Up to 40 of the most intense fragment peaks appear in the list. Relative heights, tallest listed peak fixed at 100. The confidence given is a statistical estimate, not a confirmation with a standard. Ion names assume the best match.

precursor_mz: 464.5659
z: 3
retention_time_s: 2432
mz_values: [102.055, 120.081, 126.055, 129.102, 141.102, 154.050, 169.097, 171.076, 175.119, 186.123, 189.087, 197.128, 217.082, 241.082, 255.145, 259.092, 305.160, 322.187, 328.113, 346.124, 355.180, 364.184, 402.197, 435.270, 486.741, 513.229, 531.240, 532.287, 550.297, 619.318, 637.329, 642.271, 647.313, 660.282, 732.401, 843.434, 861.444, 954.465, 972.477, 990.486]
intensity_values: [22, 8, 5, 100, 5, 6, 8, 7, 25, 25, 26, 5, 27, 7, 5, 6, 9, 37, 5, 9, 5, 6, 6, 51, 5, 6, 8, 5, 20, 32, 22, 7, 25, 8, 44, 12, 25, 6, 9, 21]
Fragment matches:
  175.119 y1 +R
  322.187 y2 +F
  435.270 y3 +L
  550.297 y4 +D
  619.318 y5 +S(-18.01)
  732.401 y6 +L
  861.444 y7 +E
  990.486 y8 +E
  186.123 b2 +GK
  402.197 b4 +SE
  531.240 b5 +E
  660.282 b6 +E
  305.160 y2-NH3
  532.287 y4-H2O
  843.434 y7-H2O
  972.477 y8-H2O
  486.741 y8-H2O²⁺
  169.097 b2-NH3
  255.145 b3-H2O
  513.229 b5-H2O
  642.271 b6-H2O
  189.087 SE-CO internal
  217.082 SE internal
  241.082 EE-H2O internal
  259.092 EE internal
  328.113 SEE-H2O internal
  346.124 SEE internal
  102.055 Imm-E
  120.081 Imm-F
Top hit: GKSEEELS(-18.01)DLFR
Confidence: 0.45
Other possibilities: GKSEEELSD(-18.01)LFR, 0.35
The site of the modification is ambiguous.
Source protein: Troponin C, slow skeletal and cardiac muscles (TNNC1, P63316) | Residues: 91-102 | Organism: Homo sapiens

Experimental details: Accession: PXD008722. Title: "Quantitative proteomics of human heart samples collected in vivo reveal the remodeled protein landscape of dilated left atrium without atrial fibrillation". Sample organism: Homo sapiens. Experimental condition: material: right atrium biopsy; clinical group: mitral valve regurgitation; fraction: 12. enzyme=trypsin. Instrument: Q Exactive, HCD.